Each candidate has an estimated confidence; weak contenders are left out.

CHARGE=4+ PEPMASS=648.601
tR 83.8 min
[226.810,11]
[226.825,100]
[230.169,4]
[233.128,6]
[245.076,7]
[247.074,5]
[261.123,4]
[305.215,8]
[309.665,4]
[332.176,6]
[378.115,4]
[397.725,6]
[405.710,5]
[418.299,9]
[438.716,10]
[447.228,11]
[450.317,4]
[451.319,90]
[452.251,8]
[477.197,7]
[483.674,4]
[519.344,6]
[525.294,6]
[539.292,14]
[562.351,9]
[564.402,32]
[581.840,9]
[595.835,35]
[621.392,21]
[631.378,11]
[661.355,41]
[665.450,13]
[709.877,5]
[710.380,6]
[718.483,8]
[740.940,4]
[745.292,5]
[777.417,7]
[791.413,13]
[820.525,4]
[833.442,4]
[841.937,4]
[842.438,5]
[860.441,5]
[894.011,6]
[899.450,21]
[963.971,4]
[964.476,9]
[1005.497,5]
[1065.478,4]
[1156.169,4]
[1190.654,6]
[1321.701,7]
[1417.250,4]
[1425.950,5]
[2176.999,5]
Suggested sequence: [TMTpro]-FGREPWLMPYTDETLK[TMTpro]
Estimated confidence: 99%
Modifications: a TMTpro tag on the N-terminus and a TMTpro tag on K16
Calculated mass: 2590.3751 Da
Explained intensity: 54%
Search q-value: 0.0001
Observed mass: 2590.375 Da
Residues whose order the peaks leave open: F1-E4, P5-W6
Assignments:
451.319  y1+
564.402  y2+
665.450  y3+
397.725  b4++
539.292  b6++
1190.654  b7+
595.835  b7++
1321.701  b8+
661.355  b8++
709.877  b9++
791.413  b10++
841.937  b11++
899.450  b12++
963.971  b13++
842.438  y11-NH3++
777.417  b4-NH3+
1005.497  b14-H2O++
233.128  internal PY-CO
245.076  internal DE
261.123  internal PY
477.197  internal PYTD
305.215  tag ion
710.380  b9++ M+1
964.476  b13++ M+1

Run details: The sample was digested using trypsin. The peptides were measured on Orbitrap Fusion Lumos.